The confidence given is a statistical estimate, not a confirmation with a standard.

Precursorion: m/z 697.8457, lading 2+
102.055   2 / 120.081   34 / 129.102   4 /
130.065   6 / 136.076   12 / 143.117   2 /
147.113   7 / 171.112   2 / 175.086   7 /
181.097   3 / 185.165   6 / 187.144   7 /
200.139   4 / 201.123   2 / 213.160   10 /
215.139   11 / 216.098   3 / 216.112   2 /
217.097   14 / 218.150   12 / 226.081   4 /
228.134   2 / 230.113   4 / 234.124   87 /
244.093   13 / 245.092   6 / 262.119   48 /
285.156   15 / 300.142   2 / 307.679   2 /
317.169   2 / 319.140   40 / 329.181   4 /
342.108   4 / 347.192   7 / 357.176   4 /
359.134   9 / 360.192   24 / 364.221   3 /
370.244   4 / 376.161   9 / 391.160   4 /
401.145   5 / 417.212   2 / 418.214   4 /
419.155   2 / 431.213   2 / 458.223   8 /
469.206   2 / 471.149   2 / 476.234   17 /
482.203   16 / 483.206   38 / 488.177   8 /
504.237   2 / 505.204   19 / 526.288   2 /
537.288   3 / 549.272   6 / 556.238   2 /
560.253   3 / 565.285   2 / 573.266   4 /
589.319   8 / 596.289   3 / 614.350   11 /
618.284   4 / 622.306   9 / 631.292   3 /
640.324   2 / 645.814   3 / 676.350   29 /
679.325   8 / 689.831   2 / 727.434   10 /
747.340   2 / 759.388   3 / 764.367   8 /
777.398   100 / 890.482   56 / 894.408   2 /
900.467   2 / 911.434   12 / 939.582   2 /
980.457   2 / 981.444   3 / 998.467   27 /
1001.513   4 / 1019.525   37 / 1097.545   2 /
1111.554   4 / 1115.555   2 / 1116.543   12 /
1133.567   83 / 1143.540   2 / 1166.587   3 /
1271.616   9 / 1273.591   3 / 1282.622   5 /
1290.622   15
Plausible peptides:
* NFNEITSIEEAK [0.99]
Matched intensity: 62%
Bonds covered: 10 of 11
Precursor neutral mass: 1393.677 Da
Order not fixed by the main ion series: N1-F2
Assignments:
* 147.113 = y1 +K
* 218.150 = y2 +A
* 347.192 = y3 +E
* 476.234 = y4 +E
* 589.319 = y5 +I
* 676.350 = y6 +S
* 777.398 = y7 +T
* 890.482 = y8 +I
* 1019.525 = y9 +E
* 1133.567 = y10 +N
* 262.119 = b2 +NF
* 376.161 = b3 +N
* 505.204 = b4 +E
* 618.284 = b5 +I
* 129.102 = y1-H2O
* 200.139 = y2-H2O
* 201.123 = y2-NH3
* 329.181 = y3-H2O
* 458.223 = y4-H2O
* 759.388 = y7-H2O
* 1001.513 = y9-H2O
* 1115.555 = y10-H2O
* 1116.543 = y10-NH3
* 245.092 = b2-NH3
* 359.134 = b3-NH3
* 488.177 = b4-NH3
* 234.124 = a2
* 187.144 = internal IT-CO
* 215.139 = internal IT
* 216.098 = internal NE-CO
* 226.081 = internal NE-H2O
* 244.093 = internal NE
* 357.176 = internal NEI
* 391.160 = internal FNE
* 431.213 = internal EITS
* 102.055 = imm(E)
* 120.081 = imm(F)

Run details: The sample was taken from Nicotiana benthamiana. Conditions of this sample: material: leaf nuclear fractions and isolated Cajal bodies; extract: fluorescence-activated sorted nuclei and particles, crosslink reversed; method: label-free, Orbitrap Exploris 480, top20 HCD; pooled peak list. Digestion enzyme: trypsin. Fragment m/z values are singly charged equivalents where a charge could be assigned, and as recorded otherwise.